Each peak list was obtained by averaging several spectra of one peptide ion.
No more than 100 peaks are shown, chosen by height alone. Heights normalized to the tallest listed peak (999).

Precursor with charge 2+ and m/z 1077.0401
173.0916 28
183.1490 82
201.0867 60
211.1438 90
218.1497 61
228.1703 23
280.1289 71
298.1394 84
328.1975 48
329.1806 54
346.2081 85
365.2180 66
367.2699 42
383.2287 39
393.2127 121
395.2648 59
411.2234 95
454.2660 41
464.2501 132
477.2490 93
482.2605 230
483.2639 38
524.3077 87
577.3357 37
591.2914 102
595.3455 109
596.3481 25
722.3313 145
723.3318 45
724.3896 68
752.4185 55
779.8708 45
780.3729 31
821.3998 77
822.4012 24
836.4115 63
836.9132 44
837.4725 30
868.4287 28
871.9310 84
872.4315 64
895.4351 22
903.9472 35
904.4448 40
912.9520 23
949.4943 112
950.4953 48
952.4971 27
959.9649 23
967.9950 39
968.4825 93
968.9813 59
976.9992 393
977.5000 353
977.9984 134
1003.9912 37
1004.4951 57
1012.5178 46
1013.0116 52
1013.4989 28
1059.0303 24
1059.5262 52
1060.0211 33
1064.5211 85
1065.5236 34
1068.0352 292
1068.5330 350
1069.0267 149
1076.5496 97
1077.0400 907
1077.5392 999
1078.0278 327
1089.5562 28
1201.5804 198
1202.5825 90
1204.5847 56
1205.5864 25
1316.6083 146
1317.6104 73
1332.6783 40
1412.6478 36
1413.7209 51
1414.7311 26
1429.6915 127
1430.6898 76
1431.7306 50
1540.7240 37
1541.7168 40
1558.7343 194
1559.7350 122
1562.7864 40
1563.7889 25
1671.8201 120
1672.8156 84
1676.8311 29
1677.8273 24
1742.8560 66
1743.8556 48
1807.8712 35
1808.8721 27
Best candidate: EAPLAIELDHDKVMNMQAK
Conf.: almost certain
Next best: nothing close
Calculated mass: 2152.0657 Da
Intensity explained: 91%
Source protein: Large ribosomal subunit protein bL25 (rplY, P68919)
Organism: Escherichia coli
Fragment assignments:
- a2, 173.0916
- int(PL-28), 183.1490
- b2, 201.0867
- int(PL), 211.1438
- y2, 218.1497
- int(KV), 228.1703
- b3-18, 280.1289
- b3, 298.1394
- y3-18, 328.1975
- y3-17, 329.1806
- y3, 346.2081
- a4, 383.2287
- b4-18, 393.2127
- int(PLAI), 395.2648
- b4, 411.2234
- a5, 454.2660
- b5-18, 464.2501
- y4, 477.2490
- b5, 482.2605
- b5+i, 483.2639
- int(PLAIE), 524.3077
- b6-18, 577.3357
- y5, 591.2914
- b6, 595.3455
- b6+i, 596.3481
- y6, 722.3313
- y6+i, 723.3318
- b7, 724.3896
- y13^2, 779.8708
- y13^2+i, 780.3729
- y7, 821.3998
- y7+i, 822.4012
- y14^2, 836.4115
- y14^2+i, 836.9132
- b8, 837.4725
- y15^2, 871.9310
- y15^2+i, 872.4315
- b16-18^2, 895.4351
- y8, 949.4943
- y8+i, 950.4953
- b9, 952.4971
- y17-18^2, 967.9950
- y17^2, 976.9992
- y17^2+i, 977.5000
- y17^2+2i, 977.9984
- b18^2, 1003.9912
- b18^2+i, 1004.4951
- y18^2, 1012.5178
- y18^2+i, 1013.0116
- y18^2+2i, 1013.4989
- y9, 1064.5211
- y9+i, 1065.5236
- precursor-18^2, 1068.0352
- precursor-18^2+i, 1068.5330
- precursor-18^2+2i, 1069.0267
- precursor^2, 1077.0400
- precursor^2+i, 1077.5392
- precursor^2+2i, 1078.0278
- b10, 1089.5562
- y10, 1201.5804
- y10+i, 1202.5825
- b11, 1204.5847
- b11+i, 1205.5864
- y11, 1316.6083
- y11+i, 1317.6104
- b12, 1332.6783
- y12, 1429.6915
- y12+i, 1430.6898
- y13-18, 1540.7240
- y13-17, 1541.7168
- y13, 1558.7343
- y13+i, 1559.7350
- b14, 1562.7864
- b14+i, 1563.7889
- y14, 1671.8201
- y14+i, 1672.8156
- b15, 1676.8311
- b15+i, 1677.8273
- y15, 1742.8560
- y15+i, 1743.8556
- b16, 1807.8712
- b16+i, 1808.8721

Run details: The sample analysed here came from Escherichia coli. The technique used to fragment the peptides was HCD.